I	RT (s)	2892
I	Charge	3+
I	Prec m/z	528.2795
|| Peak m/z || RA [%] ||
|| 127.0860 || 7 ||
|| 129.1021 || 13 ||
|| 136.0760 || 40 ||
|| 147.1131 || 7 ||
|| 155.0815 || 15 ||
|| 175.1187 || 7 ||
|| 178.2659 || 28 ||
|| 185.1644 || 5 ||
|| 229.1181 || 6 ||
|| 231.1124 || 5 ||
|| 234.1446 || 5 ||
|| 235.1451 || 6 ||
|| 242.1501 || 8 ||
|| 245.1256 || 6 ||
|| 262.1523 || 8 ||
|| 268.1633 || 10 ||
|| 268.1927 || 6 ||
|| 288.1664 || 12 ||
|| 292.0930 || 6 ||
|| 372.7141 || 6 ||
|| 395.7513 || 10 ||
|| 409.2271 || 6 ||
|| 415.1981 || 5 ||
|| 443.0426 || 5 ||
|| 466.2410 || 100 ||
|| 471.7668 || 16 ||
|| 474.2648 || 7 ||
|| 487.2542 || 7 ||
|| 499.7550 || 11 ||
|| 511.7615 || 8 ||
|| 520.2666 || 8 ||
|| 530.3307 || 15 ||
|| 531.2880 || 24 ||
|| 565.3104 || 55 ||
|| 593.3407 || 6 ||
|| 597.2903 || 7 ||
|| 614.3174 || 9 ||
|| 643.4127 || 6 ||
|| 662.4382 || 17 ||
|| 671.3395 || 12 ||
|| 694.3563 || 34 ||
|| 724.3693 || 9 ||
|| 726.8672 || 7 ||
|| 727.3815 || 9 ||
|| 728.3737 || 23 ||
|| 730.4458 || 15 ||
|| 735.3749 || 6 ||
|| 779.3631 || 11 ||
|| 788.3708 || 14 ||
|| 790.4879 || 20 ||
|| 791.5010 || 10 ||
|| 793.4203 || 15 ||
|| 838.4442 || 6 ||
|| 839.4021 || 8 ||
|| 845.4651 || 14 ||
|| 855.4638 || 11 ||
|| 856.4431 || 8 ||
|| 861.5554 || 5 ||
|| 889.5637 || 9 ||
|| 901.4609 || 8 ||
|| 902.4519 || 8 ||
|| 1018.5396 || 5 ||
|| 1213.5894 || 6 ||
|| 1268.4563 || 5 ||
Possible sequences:
#1 IQKEIDQYVGFSR (confident)
Modifications: none
Theoretical neutral mass: 1581.8151 Da
Matched intensity: 40%
Source protein: Steroid 17-alpha-hydroxylase/17,20 lyase (Cyp17a1, P27786)
Location: 327-339
Peak assignments:
y1: 175.1187
y2: 262.1523
y3: 409.2271
y4: 466.2410
y5: 565.3104
y6: 728.3737
y7: 856.4431
y10: 1213.5894
y11 2+: 671.3395
y12 2+: 735.3749
b2: 242.1501
b7: 855.4638
b8: 1018.5396
y2-NH3: 245.1256
y7-NH3: 839.4021
y12-NH3 2+: 726.8672
b7-NH3: 838.4442
imm(Y): 136.0760

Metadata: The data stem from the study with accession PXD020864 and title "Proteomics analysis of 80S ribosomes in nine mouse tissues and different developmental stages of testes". The specimen is from Mus musculus. The sample: material: testis; time: adult; extract: 80S ribosome (monosome) proteins. The digestion used trypsin. Instrument used: Orbitrap Fusion Lumos. Fragmentation used: HCD.